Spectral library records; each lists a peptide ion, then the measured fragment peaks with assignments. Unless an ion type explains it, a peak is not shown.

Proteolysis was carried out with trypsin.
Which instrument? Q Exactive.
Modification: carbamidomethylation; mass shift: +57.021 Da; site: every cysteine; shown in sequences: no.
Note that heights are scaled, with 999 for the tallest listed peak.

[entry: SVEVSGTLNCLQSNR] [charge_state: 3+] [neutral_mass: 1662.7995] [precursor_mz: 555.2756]
mz	Rel. Int.	label
101.0694	142	imm(Q)
102.0553	117	imm(E)
112.0874	53	imm(R-NH3)
133.0425	90	imm(C(cam))
159.1127	999	a2
175.1194	294	y1
187.1075	559	b2
200.1396	54	internal LN-CO
201.1234	253	internal VE-CO
211.1087	51	internal VE-H2O
228.1332	52	internal LN
229.1182	96	internal VE
275.0818	69	internal NC
289.1626	41	y2
298.1405	42	b3-H2O
316.1498	262	b3
376.1933	207	y3
486.2411	79	y4-H2O
487.2273	66	y4-NH3
504.2540	565	y4
617.3350	284	y5
777.3638	237	y6
891.4008	287	y7
Match confidence: 99%

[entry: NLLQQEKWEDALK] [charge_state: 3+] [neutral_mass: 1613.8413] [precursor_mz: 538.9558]
mz	Rel. Int.	label
101.0707	189	imm(Q)
102.0553	121	imm(E)
129.1025	916	y1-H2O
130.0864	427	y1-NH3
147.1129	639	y1
159.0916	164	imm(W)
200.1398	999	a2
228.1338	178	b2
260.1971	78	y2
324.1928	32	b3-NH3
331.2335	164	y3
431.1585	45	internal WED
446.2609	69	y4
575.3006	93	y5
761.3794	248	y6
837.4440	216	b7-NH3
889.4692	66	y7
1256.6190	230	y10-H2O
Match confidence: 99%

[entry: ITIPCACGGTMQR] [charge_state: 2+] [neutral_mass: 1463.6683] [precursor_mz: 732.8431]
mz	Rel. Int.	label
112.0872	10	imm(R-NH3)
133.0428	40	imm(C(cam))
158.0924	22	y1-NH3
175.1189	166	y1
187.1439	116	a2
197.1284	174	b2-H2O
204.0804	14	internal CA-CO
215.1393	118	b2
230.0957	121	internal PC-CO
232.0746	29	internal CA
258.0905	144	internal PC
286.1495	15	y2-NH3
310.2122	34	b3-H2O
329.1276	62	internal PCA
434.2211	13	y3
489.1592	34	internal PCAC
535.2694	13	y4
592.2866	17	y5
649.3082	160	y6
792.3167	12	y7-NH3
809.3387	213	y7
880.3764	325	y8
1040.4072	274	y9
1120.4329	10	y10-NH3
1137.4583	999	y10
Match confidence: 99%